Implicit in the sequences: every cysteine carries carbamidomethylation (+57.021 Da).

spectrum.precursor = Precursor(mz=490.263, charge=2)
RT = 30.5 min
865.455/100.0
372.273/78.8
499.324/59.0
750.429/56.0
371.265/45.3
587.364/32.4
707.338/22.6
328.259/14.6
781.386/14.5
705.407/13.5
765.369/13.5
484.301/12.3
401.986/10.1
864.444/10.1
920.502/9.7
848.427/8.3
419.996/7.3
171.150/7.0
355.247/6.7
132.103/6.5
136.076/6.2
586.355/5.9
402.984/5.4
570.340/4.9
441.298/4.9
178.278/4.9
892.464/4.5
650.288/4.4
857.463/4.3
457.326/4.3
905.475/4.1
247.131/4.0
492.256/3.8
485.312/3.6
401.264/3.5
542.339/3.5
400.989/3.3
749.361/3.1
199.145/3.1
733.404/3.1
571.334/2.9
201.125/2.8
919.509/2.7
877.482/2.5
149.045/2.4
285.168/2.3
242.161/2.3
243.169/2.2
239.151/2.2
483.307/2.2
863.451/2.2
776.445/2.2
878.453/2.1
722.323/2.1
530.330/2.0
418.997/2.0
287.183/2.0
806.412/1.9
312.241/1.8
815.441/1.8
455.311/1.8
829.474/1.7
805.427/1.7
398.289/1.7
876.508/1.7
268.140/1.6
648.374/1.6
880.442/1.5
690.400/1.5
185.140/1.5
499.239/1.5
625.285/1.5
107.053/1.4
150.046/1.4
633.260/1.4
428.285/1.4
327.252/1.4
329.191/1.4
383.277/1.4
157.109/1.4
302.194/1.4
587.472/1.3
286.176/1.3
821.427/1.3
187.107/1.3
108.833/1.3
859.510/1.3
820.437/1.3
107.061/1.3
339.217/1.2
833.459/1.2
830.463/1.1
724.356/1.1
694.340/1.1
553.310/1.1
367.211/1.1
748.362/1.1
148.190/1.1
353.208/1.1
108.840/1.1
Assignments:
y1+ +L	132.103
y2+ +D	247.131
y6+	625.285
y7+ +R	781.386
z7+	765.369
z8+ +V	864.444
b2+ +VV	199.145
b3+ +R	355.247
b5+ +AG	483.307
b6+ +S	570.340
b7+ +Y	733.404
b8+ +D	848.427
c3+ +VVR	372.273
c6+ +AGS	587.364
c7+ +Y	750.429
c8+ +D	865.455
b6-NH3+	553.310
c3-H+	371.265
c5-H+	499.324
c6-H+	586.355
a2+	171.150
a3+	327.252
a5+	455.311
a7+	705.407
a8+	820.437
int. RAG	285.168
immonium Y	136.076
Candidates:
- VVRAGSYDL (prob. 0.40)
- VVRAGYSDL (prob. 0.30)
The peaks leave doubt about the order of one residue pair.
Observed mass: 978.511 Da

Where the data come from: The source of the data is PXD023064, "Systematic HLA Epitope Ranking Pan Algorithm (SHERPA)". This sample is of Homo sapiens origin. These peptides were analyzed without prior protease digestion. Fragmentation by EThcD; spectra measured on Orbitrap Fusion Lumos.